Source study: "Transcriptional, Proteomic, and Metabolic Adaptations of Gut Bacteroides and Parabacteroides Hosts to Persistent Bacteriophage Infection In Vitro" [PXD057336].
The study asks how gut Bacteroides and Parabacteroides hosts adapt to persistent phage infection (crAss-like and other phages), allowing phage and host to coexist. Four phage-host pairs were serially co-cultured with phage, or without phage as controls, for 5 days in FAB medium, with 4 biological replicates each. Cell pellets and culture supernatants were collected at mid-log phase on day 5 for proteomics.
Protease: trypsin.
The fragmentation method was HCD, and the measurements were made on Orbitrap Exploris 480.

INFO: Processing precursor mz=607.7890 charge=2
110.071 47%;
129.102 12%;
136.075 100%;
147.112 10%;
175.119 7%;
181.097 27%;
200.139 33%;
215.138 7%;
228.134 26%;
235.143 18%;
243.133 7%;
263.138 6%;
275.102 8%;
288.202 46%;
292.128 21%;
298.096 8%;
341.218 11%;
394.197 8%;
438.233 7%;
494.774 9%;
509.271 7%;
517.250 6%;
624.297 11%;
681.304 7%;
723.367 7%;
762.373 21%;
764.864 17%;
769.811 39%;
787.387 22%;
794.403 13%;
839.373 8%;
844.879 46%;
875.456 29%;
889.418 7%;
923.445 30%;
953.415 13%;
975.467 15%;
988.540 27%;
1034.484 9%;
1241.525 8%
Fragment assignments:
ion	m/z
y1	147.112
y3	438.233
y4	509.271
y5	624.297
y6	723.367
y7	794.403
y8	923.445
b2	292.128
y1-H2O	129.102
y9-NH3	1034.484
y9-H2O++	517.250
b2-NH3	275.102
imm(Y)	136.075
Candidates, best first:
- YQEAVDAYQK | 99%
Molecular formula: C54H79N13O19; Precursor error: +1.6 ppm; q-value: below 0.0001; Residues the ladder does not order: Y1-Q2, Y8-Q9
Probable co-eluting peptide: VYNSALNM[+15.9949]C[+57.0215]K, charge 2, m/z 608.28; its peaks: b2 263.138, y5 681.304, b7 762.373, y7 839.373, y8 953.415